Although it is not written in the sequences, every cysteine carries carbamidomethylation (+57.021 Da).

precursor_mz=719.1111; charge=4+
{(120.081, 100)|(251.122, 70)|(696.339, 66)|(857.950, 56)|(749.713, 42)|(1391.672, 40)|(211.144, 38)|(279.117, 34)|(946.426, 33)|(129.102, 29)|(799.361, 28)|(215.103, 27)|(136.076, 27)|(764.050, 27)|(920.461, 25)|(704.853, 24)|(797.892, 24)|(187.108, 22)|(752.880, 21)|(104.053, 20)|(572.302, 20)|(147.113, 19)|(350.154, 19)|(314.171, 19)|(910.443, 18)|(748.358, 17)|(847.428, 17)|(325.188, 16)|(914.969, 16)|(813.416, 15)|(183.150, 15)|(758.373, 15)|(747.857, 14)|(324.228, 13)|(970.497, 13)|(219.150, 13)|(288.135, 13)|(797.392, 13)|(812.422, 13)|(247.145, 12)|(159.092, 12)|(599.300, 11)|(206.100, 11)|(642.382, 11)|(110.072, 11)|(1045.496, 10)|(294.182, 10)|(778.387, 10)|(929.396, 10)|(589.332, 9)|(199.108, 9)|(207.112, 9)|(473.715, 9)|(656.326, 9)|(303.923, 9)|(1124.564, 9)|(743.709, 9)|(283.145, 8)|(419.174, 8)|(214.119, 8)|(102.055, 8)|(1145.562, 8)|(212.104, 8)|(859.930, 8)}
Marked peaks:
- 102.055: immonium E
- 120.081: immonium F
- 129.102: y1-H2O+
- 147.113: y1+
- 279.117: b5-NH3++
- 294.182: y2+
- 324.228: PLI internal
- 325.188: NPL internal
- 473.715: b9++
- 572.302: y14+++
- 696.339: y11++
- 752.880: y12++
- 799.361: b8+
- 857.950: y14++
- 914.969: y15++
- 929.396: b9-NH3+
- 946.426: b9+
- 1045.496: b10+
- 1391.672: y11+
Best hit: DSENKGPAFVNPLIPENKEEEELFK 0.90
Modified residues: none
Intensity explained: 42%
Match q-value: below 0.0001
Taxon: Mus musculus
Measured neutral mass: 2872.415 Da
Order taken from the database: D1-A8, P12-L13, P15-L23

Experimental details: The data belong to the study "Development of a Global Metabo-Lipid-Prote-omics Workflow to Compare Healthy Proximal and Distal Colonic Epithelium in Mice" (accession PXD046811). This sample is of Mus musculus origin. Recorded for this sample: genotype: wild type; health: healthy. Digestion was done with trypsin. Spectra were acquired by HCD fragmentation; the instrument was Q Exactive HF-X.